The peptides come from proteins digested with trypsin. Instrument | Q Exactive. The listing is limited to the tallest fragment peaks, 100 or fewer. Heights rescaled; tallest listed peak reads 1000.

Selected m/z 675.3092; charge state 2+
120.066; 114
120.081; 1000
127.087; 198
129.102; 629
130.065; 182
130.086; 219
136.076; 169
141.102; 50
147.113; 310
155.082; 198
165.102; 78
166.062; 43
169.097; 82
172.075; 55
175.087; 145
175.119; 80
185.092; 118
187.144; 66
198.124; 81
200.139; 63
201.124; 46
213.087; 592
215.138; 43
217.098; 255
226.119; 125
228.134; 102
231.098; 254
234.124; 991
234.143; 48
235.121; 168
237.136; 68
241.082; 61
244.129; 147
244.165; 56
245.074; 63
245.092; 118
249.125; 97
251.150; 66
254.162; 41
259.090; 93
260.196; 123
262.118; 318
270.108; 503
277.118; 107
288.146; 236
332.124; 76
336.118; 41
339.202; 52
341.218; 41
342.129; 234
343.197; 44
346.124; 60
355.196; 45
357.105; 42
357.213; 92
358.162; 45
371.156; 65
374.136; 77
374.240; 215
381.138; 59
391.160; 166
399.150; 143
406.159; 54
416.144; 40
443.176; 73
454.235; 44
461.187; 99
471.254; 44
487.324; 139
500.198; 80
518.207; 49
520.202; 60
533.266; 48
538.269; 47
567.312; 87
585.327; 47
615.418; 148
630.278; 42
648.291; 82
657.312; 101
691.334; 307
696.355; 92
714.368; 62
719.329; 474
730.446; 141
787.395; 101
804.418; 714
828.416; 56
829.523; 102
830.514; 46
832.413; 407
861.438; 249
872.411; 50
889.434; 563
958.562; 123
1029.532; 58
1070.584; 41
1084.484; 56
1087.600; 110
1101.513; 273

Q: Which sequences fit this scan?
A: RPC[+57.0215]FSALGPDET, 99%

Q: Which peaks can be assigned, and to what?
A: 120.07 y1, 120.08 F immonium, 231.10 y2-H2O, 237.14 b2-NH3, 254.16 b2, 270.11 GPD internal, 339.20 ALGP internal, 342.13 PDE internal, 346.12 y3-H2O, 399.15 GPDE internal, 443.18 y4-H2O, 461.19 y4, 500.20 y5-H2O, 518.21 y5, 630.28 b5-H2O, 648.29 b5, 691.33 a6, 719.33 b6, 804.42 a7, 832.41 b7, 861.44 a8, 872.41 b8-NH3, 889.43 b8, 1084.48 b10-NH3, 1101.51 b10

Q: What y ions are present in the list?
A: y1, y4 and y5.